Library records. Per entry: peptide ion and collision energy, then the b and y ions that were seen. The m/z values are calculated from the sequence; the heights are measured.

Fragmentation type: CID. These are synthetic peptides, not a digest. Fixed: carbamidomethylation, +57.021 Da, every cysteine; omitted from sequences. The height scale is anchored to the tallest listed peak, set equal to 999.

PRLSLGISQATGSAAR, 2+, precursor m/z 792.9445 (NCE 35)
254.161 82 b(2)
317.193 55 y(3)
367.245 55 b(3)
381.199 27 y(8) 2+
404.225 68 y(4)
412.753 55 b(8) 2+
424.715 41 y(9) 2+
454.277 96 b(4)
461.247 110 y(5)
476.782 41 b(9) 2+
481.257 27 y(10) 2+
509.767 27 y(11) 2+
512.301 55 b(10) 2+
562.294 110 y(6)
566.309 55 y(12) 2+
567.361 110 b(5)
591.336 55 b(12) 2+
609.826 41 y(13) 2+
624.383 164 b(6)
633.331 164 y(7)
634.852 68 b(13) 2+
666.367 68 y(14) 2+
670.370 205 b(14) 2+
705.889 96 b(15) 2+
737.467 329 b(7)
744.418 164 y(15) 2+
761.390 999 y(8)
824.499 137 b(8)
848.422 534 y(9)
952.557 150 b(9)
961.506 246 y(10)
1018.528 657 y(11)
1023.595 192 b(10)
1124.642 110 b(11)
1131.612 274 y(12)
1181.664 68 b(12)
1218.644 329 y(13)
1268.696 55 b(13)
1331.728 547 y(14)
1339.733 137 b(14)
1410.770 410 b(15)

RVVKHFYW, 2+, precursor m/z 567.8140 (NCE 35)
205.097 260 y(1)
242.174 10 b(4) 2+
256.177 20 b(2)
310.703 80 b(5) 2+
355.245 80 b(3)
368.160 200 y(2)
384.237 120 b(6) 2+
440.229 30 y(6) 2+
465.769 999 b(7) 2+
483.340 200 b(4)
489.763 40 y(7) 2+
515.229 100 y(3)
620.399 130 b(5)
652.288 80 y(4)
767.468 240 b(6)
879.451 20 y(6)
930.531 170 b(7)
978.520 10 y(7)

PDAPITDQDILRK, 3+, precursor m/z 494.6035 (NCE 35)
213.087 210 b(2)
265.195 79 y(4) 2+
284.124 197 b(3)
303.214 53 y(2)
322.708 26 y(5) 2+
381.177 39 b(4)
386.737 171 y(6) 2+
416.298 131 y(3)
444.251 79 y(7) 2+
529.382 118 y(4)
551.317 92 y(9) 2+
595.309 39 b(6)
599.843 933 y(10) 2+
635.362 999 y(11) 2+
644.409 145 y(5)
668.349 92 b(12) 2+
692.875 828 y(12) 2+
710.336 131 b(7)
772.468 79 y(6)
887.495 26 y(7)
953.421 39 b(9)
988.542 39 y(8)

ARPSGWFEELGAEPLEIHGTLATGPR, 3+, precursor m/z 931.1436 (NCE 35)
329.193 30 y(3)
358.208 20 y(7) 2+
430.241 50 y(4)
455.249 200 y(9) 2+
466.225 30 b(8) 2+
469.252 20 b(5)
501.278 60 y(5)
511.791 50 y(10) 2+
530.746 20 b(9) 2+
576.312 60 y(11) 2+
587.288 30 b(10) 2+
614.362 70 y(6)
615.799 110 b(11) 2+
632.854 40 y(12) 2+
651.317 90 b(12) 2+
655.331 60 b(6)
681.380 679 y(13) 2+
715.410 290 y(7)
745.902 40 y(14) 2+
764.365 90 b(14) 2+
772.431 999 y(8)
781.420 50 y(15) 2+
802.399 70 b(7)
809.931 120 y(16) 2+
820.907 90 b(15) 2+
866.473 150 y(17) 2+
885.428 250 b(16) 2+
909.490 949 y(9)
941.970 20 b(17) 2+
1010.500 430 b(18) 2+
1022.574 310 y(10)
1039.010 140 b(19) 2+
1060.485 220 b(9)
1069.050 30 y(20) 2+
1089.534 60 b(20) 2+
1146.076 60 b(21) 2+
1151.617 200 y(11)
1162.089 20 y(21) 2+
1173.569 180 b(10)
1181.595 140 b(22) 2+
1190.600 40 y(22) 2+
1230.590 120 b(11)
1232.119 60 b(23) 2+
1234.116 20 y(23) 2+
1264.701 50 y(12)
1282.643 140 y(24) 2+
1301.627 190 b(12)
1309.156 10 b(25) 2+
1360.693 10 y(25) 2+
1361.754 559 y(13)
1430.670 849 b(13)
1490.796 90 y(14)
1527.723 10 b(14)
1561.833 30 y(15)
1618.855 20 y(16)
1640.807 40 b(15)
1769.849 90 b(16)
1882.933 150 b(17)

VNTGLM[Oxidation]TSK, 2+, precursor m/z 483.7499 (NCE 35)
214.119 406 b(2)
315.166 187 b(3)
335.193 62 y(3)
377.194 62 y(7) 2+
434.216 156 y(8) 2+
595.312 125 y(5)
652.333 437 y(6)
753.381 999 y(7)
867.424 94 y(8)

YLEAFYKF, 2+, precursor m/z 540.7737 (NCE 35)
166.086 120 y(1)
277.155 380 b(2)
294.181 80 y(2)
406.197 140 b(3)
457.245 170 y(3)
458.234 230 b(7) 2+
459.242 20 y(7) 2+
477.234 130 b(4)
604.313 210 y(4)
624.303 110 b(5)
675.350 320 y(5)
787.366 250 b(6)
804.393 999 y(6)
915.461 310 b(7)
917.477 50 y(7)

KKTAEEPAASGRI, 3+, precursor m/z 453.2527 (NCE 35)
173.116 10 y(3) 2+
252.150 40 y(5) 2+
279.666 30 b(5) 2+
336.195 999 y(7) 2+
344.187 110 b(6) 2+
345.224 160 y(3)
392.714 110 b(7) 2+
400.717 20 y(8) 2+
428.232 280 b(8) 2+
429.282 140 b(4)
432.257 450 y(4)
463.751 140 b(9) 2+
503.294 629 y(5)
507.267 120 b(10) 2+
551.280 20 y(11) 2+
558.325 90 b(5)
574.331 210 y(6)
613.828 20 b(12) 2+
615.328 70 y(12) 2+
671.383 230 y(7)
687.367 420 b(6)
855.457 20 b(8)

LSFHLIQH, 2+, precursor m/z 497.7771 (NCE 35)
156.077 689 y(1)
201.123 70 b(2)
243.129 120 b(4) 2+
284.135 100 y(2)
324.185 320 y(5) 2+
348.192 30 b(3)
356.213 120 b(6) 2+
397.219 999 y(3)
420.242 50 b(7) 2+
441.235 599 y(7) 2+
485.251 280 b(4)
510.303 330 y(4)
598.335 300 b(5)
647.362 420 y(5)
711.419 300 b(6)
794.431 210 y(6)
839.477 879 b(7)
881.463 50 y(7)

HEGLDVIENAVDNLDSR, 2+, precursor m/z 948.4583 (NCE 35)
267.109 34 b(2)
324.130 23 b(3)
377.178 45 y(3)
437.214 79 b(4)
490.262 79 y(4)
502.244 11 y(9) 2+
504.243 23 b(9) 2+
552.241 363 b(5)
589.296 11 b(11) 2+
604.305 693 y(5)
623.307 102 y(11) 2+
646.810 57 b(12) 2+
651.310 443 b(6)
703.831 34 b(13) 2+
719.332 477 y(6)
760.373 11 b(14) 2+
764.394 454 b(7)
815.408 34 y(15) 2+
818.400 284 y(7)
861.402 34 b(16) 2+
879.929 148 y(16) 2+
889.437 307 y(8)
893.436 420 b(8)
1003.480 511 y(9)
1007.479 148 b(9)
1078.516 193 b(10)
1132.523 749 y(10)
1177.585 375 b(11)
1245.607 999 y(11)
1292.612 818 b(12)
1344.675 670 y(12)
1406.655 57 b(13)
1459.702 329 y(13)
1519.739 68 b(14)
1572.786 68 y(14)
1629.808 670 y(15)
1634.766 840 b(15)
1721.798 34 b(16)
1758.850 91 y(16)

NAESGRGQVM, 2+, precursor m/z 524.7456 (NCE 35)
150.058 30 y(1)
186.087 180 b(2)
249.127 180 y(2)
315.130 200 b(3)
377.185 40 y(3)
400.686 150 b(8) 2+
402.162 70 b(4)
432.206 170 y(8) 2+
434.207 120 y(4)
450.220 999 b(9) 2+
459.183 150 b(5)
467.724 470 y(9) 2+
590.308 20 y(5)
615.284 120 b(6)
647.329 160 y(6)
672.306 20 b(7)
734.361 480 y(7)
800.365 350 b(8)
863.404 350 y(8)
899.433 210 b(9)

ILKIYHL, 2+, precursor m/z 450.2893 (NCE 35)
227.175 250 b(2)
269.161 90 y(2)
337.205 410 y(5) 2+
355.270 40 b(3)
384.742 500 b(6) 2+
393.747 819 y(6) 2+
432.224 200 y(3)
468.354 80 b(4)
545.308 320 y(4)
631.418 40 b(5)
673.403 999 y(5)
768.477 80 b(6)
786.487 160 y(6)

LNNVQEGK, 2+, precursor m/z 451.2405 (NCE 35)
147.113 29 y(1)
204.134 176 y(2)
228.134 397 b(2)
333.177 206 y(3)
337.677 59 y(6) 2+
342.177 162 b(3)
394.698 103 y(7) 2+
441.246 353 b(4)
461.235 367 y(4)
560.304 264 y(5)
569.304 88 b(5)
674.347 999 y(6)
698.347 103 b(6)
755.368 29 b(7)
788.390 206 y(7)

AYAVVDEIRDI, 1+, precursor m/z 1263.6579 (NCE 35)
403.230 41 y(3)
405.213 20 b(4)
516.314 347 y(4)
645.357 836 y(5)
748.351 61 b(7)
760.384 82 y(6)
859.452 41 y(7)
861.435 41 b(8)
958.520 41 y(8)
1017.536 428 b(9)
1029.557 102 y(9)
1132.563 999 b(10)

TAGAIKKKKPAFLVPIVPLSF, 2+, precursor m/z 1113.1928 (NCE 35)
414.235 10 b(5)
463.255 180 y(4)
542.330 20 b(6)
562.324 30 y(5)
670.425 50 b(7)
727.466 110 b(14) 2+
772.460 200 y(7)
775.993 30 b(15) 2+
798.520 60 b(8)
832.535 100 b(16) 2+
871.529 30 y(8)
882.069 999 b(17) 2+
906.579 10 y(16) 2+
926.615 110 b(9)
930.595 40 b(18) 2+
984.613 10 y(9)
987.137 140 b(19) 2+
1027.150 10 y(19) 2+
1030.653 220 b(20) 2+
1062.669 20 y(20) 2+
1094.704 50 b(11)
1241.773 30 b(12)
1299.771 60 y(12)
1354.857 50 b(13)
1427.866 60 y(13)
1453.925 569 b(14)
1555.961 40 y(14)
1664.062 40 b(16)
1684.056 30 y(15)
1763.131 150 b(17)